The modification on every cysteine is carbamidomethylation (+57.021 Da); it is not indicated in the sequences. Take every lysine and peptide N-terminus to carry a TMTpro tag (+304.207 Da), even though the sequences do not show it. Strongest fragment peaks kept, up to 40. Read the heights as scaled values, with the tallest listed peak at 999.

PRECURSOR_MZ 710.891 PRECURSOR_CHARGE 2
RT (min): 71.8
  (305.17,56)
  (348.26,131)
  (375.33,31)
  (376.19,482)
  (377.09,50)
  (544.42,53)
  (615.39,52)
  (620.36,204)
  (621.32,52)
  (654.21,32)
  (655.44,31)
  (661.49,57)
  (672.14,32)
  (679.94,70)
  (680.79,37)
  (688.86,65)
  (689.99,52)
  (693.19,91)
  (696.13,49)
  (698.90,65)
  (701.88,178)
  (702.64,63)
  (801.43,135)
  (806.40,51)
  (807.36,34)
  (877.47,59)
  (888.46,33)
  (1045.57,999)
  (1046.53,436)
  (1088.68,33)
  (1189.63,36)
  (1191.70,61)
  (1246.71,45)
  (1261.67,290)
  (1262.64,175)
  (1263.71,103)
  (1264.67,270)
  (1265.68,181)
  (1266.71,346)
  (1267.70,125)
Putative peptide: APAAGESLSGTR
Confidence: 99%
PTMs: only the fixed ones
Formula: C53[13C]7H102N16[15N]2O21
Theoretical neutral mass: 1419.7642 Da
Explained intensity: 57%
Cleavages seen: 8 of 11
Protein match: TBC1 domain family member 10A (TBC1D10A, Q9BXI6)
Neutral mass: 1419.767 Da
Order not shown by the fragments: P2-A3, L8-S9, G10-T11
What each peak is: a1 at 348.26, y7(2+) at 375.33, b1 at 376.19, b1 13C at 377.09, b3 at 544.42, b4 at 615.39, y6 at 620.36, y6 13C at 621.32, p-H2O(2+) at 701.88, b6 at 801.43, y8 at 806.40, y8 13C at 807.36, y9 at 877.47, b7 at 888.46, y11 at 1045.57, y11 13C at 1046.53, b9 at 1088.68, b11 at 1246.71

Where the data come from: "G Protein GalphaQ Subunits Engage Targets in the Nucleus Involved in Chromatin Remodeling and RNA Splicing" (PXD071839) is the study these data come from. Sample origin: Homo sapiens. Digestion protease: trypsin. How were the spectra acquired? On Orbitrap Fusion, using CID. The fragment scans are low resolution (about ±0.5 m/z).